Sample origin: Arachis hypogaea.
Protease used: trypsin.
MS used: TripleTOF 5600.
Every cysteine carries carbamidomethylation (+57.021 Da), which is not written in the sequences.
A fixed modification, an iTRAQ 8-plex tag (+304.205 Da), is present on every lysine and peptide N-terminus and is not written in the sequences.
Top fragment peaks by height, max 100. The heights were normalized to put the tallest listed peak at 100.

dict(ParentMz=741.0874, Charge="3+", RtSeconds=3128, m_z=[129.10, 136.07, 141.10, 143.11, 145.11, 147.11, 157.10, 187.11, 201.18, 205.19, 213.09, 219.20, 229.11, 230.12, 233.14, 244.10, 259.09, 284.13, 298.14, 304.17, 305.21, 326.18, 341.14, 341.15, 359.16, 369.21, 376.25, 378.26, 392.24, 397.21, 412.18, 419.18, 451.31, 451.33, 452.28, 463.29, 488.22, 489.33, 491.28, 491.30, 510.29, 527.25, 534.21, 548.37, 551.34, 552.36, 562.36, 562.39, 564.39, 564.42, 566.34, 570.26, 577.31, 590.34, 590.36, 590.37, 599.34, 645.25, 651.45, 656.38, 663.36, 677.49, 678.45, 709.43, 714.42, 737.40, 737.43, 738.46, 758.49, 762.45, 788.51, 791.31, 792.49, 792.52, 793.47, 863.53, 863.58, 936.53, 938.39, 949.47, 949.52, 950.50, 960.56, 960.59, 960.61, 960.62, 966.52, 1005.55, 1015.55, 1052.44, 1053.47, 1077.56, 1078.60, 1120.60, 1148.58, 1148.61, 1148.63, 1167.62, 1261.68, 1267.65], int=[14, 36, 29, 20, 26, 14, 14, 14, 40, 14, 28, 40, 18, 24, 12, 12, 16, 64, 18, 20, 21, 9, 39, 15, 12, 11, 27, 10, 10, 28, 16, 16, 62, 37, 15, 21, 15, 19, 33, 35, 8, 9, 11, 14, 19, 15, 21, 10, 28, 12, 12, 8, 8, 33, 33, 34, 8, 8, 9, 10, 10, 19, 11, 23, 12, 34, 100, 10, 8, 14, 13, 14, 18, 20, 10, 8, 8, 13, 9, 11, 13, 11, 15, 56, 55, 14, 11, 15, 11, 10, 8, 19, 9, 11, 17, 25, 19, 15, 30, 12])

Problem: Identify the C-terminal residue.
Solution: The residue is lysine (K).

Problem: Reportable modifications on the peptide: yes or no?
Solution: The answer is no.

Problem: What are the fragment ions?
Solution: 451.31: y1 +K, 564.39: y2 +I, 677.49: y3 +L, 792.52: y4 +D, 960.61: y6 +PA, 491.30: b1 +W, 590.36: b2 +V, 737.43: b3 +F, 949.52: b5 +PD, 1077.56: b6 +Q, 1148.61: b7 +A, 1261.68: b8 +L, 463.29: a1, 562.36: a2, 709.43: a3, 284.13: internal-PAD, 397.21: internal-LPAD, 412.18: internal-PDQA, 510.29: internal-PADLI, 305.21: tag ion

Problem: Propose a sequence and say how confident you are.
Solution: WVFPDQALPADLIK (confident, 99%)